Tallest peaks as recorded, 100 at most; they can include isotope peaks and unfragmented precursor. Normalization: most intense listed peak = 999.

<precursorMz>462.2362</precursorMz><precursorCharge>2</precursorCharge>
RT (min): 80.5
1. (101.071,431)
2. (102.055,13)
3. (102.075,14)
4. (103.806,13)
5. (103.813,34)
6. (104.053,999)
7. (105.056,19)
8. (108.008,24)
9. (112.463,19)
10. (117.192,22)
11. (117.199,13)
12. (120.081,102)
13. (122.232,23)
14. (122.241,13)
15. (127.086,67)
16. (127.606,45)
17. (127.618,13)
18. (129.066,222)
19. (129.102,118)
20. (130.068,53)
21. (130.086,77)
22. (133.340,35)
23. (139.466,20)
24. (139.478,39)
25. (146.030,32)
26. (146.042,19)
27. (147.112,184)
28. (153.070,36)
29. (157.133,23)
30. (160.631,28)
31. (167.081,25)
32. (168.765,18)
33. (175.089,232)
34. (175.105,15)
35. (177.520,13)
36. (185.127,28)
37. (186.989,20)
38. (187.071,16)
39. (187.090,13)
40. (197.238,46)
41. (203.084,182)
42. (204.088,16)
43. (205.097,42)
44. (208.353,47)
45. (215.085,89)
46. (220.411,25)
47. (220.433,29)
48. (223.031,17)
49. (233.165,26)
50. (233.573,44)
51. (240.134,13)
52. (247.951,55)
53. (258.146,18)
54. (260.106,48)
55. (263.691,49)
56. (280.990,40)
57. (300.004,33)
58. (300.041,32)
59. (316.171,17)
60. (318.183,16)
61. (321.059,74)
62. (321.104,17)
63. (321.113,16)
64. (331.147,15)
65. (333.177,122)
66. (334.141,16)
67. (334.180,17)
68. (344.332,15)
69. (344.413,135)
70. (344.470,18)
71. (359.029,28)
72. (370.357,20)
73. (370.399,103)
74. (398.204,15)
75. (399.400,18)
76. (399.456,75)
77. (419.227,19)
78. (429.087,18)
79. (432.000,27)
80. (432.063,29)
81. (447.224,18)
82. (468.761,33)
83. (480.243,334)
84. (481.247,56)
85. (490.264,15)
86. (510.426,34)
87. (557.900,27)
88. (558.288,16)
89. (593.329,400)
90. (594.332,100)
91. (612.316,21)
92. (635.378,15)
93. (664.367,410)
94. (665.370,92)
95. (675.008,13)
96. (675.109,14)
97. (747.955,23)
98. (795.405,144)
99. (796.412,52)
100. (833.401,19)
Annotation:
147.112 → y1
333.177 → y3
480.243 → y4
593.329 → y5
664.367 → y6
795.405 → y7
398.204 → y7++
129.066 → b2
260.106 → b3
331.147 → b4
129.102 → y1-H2O
130.086 → y1-NH3
258.146 → y2-H2O
101.071 → a2
157.133 → int(AL-CO)
175.089 → int(AM-CO)
185.127 → int(AL)
187.071 → int(GE)
203.084 → int(AM)
205.097 → int(FG)
316.171 → int(MAL)
318.183 → int(LFG)
334.141 → int(FGE)
447.224 → int(LFGE)
102.055 → imm(E)
104.053 → imm(M)
120.081 → imm(F)
102.075 → a2 M+1
105.056 → imm(M) M+1
130.068 → b2 M+1
204.088 → int(AM) M+1
334.180 → y3 M+1
481.247 → y4 M+1
594.332 → y5 M+1
665.370 → y6 M+1
796.412 → y7 M+1
Sequence: GAMALFGEK (very high)
Precursor error: -0.4 ppm
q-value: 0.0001
Protein match: Alanine--tRNA ligase (alaS, Q8X3W8)
Residues the ladder does not order: G1-A2, G7-E8

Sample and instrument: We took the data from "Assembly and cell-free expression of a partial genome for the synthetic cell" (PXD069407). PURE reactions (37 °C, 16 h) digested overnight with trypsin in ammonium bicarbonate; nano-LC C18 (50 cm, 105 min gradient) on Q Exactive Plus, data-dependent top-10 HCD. Sample details: material: cell-free expression reaction (PURE system); time: 16 h at 37 °C; extract: tryptic digest. Cleavage enzyme: trypsin.